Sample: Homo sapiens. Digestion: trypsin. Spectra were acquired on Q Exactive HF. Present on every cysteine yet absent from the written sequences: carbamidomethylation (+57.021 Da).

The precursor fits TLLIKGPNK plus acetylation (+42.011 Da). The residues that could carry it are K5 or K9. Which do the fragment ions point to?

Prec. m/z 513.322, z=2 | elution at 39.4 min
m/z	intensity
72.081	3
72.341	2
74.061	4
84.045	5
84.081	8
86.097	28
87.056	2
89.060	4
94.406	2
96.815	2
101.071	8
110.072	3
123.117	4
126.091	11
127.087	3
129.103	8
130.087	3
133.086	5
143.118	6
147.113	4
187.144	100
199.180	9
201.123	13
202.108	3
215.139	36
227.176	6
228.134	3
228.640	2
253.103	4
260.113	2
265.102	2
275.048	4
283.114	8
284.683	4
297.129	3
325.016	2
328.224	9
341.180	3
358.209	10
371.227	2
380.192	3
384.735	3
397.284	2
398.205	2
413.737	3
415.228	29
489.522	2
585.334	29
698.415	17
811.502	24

What is seen for y1 at 147.113, y3 at 358.209 and y4 at 415.228 fits K5 and does not fit K9. Site assignment: K5 (TLLIK(+42.01)GPNK).

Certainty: 99%
Matched peaks: 74.061 -> a1 | 84.081 -> immonium K-NH3 | 86.097 -> immonium L/I | 87.056 -> immonium N | 126.091 -> immonium K(ac)-NH3 | 129.103 -> y1-H2O | 130.087 -> y1-NH3 | 143.118 -> immonium K(ac) | 147.113 -> y1 | 187.144 -> a2 | 199.180 -> internal LL-CO | 215.139 -> b2 | 227.176 -> internal LL | 228.134 -> internal K(+42.01)G | 328.224 -> b3 | 341.180 -> y3-NH3 | 358.209 -> y3 | 398.205 -> y4-NH3 | 415.228 -> y4 | 585.334 -> y5 | 698.415 -> y6 | 811.502 -> y7